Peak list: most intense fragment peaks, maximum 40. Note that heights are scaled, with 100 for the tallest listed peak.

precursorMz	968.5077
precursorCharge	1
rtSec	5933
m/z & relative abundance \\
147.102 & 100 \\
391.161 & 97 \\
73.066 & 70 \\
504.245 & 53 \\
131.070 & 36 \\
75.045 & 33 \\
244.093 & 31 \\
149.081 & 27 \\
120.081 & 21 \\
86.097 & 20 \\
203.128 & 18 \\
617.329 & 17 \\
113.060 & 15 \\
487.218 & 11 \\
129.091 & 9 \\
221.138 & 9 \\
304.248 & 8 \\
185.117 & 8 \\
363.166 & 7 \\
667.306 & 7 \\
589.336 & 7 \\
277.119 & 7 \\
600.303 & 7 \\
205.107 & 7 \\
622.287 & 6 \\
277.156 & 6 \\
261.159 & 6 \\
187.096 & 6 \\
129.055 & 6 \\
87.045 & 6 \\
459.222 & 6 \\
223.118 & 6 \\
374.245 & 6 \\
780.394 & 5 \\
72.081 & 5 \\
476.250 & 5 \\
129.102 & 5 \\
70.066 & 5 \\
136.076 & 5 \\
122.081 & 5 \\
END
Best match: NEFILYAV, probability 90%
Mods: none
Calculated monoisotopic mass: 967.5015 Da
Error: -1.1 ppm
Bond coverage: 5 of 7
Species: Homo sapiens
Observed mass: 967.500 Da
Order not fixed by the main ion series: N1-E2, A7-V8
Assignments: 72.08 is imm V; 86.10 is imm L/I; 120.08 is imm F; 136.08 is imm Y; 244.09 is b2; 363.17 is a3; 374.25 is internal FIL; 391.16 is b3; 476.25 is a4; 487.22 is b4-17; 504.25 is b4; 589.34 is a5; 600.30 is b5-17; 617.33 is b5; 780.39 is b6

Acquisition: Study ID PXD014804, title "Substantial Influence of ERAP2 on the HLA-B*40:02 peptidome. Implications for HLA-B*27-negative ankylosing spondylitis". The analysed material came from Homo sapiens. Conditions of this sample: strain: HMy2.C1R transfected with HLA-B*40:02; material: B lymphoblastoid cells; extract: HLA class I-bound peptides (W6/32 immunoaffinity, acid elution). There was no protease digestion in this experiment. The instrument in this experiment was Q Exactive; ions were fragmented by HCD.